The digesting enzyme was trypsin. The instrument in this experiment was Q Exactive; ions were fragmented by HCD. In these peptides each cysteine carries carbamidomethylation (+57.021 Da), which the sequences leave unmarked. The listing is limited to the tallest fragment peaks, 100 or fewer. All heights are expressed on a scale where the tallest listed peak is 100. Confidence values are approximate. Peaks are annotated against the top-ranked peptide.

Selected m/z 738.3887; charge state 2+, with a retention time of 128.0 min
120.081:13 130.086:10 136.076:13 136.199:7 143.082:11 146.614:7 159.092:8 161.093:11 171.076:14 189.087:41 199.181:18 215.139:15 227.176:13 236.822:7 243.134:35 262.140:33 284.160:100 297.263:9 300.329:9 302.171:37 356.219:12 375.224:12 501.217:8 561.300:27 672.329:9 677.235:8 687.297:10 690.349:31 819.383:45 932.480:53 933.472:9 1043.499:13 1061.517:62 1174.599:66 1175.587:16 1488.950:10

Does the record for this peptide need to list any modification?
Nope.

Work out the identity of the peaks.
130.086 -> y(1)-NH3, 159.092 -> imm(W), 161.093 -> a(2), 171.076 -> b(2)-H2O, 189.087 -> b(2), 199.181 -> internal-LL-CO, 215.139 -> internal-TL, 227.176 -> internal-LL, 243.134 -> internal-LE, 262.140 -> y(2), 284.160 -> b(3)-H2O, 302.171 -> b(3), 356.219 -> internal-LLE, 375.224 -> y(3), 501.217 -> internal-EIEE, 561.300 -> y(4), 672.329 -> y(5)-H2O, 690.349 -> y(5), 819.383 -> y(6), 932.480 -> y(7), 1043.499 -> y(8)-H2O, 1061.517 -> y(8), 1174.599 -> y(9)

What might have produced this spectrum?
STLLEIEEWLDK, firm

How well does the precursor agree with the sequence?
The error is +5.0 ppm, given a calculated m/z of 738.3850.

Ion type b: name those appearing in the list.
b2 and b3.

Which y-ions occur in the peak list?
y2, y3, y4, y5, y6, y7, y8 and y9.

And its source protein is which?
Myoferlin (Myof, Q69ZN7), residues 736 to 747.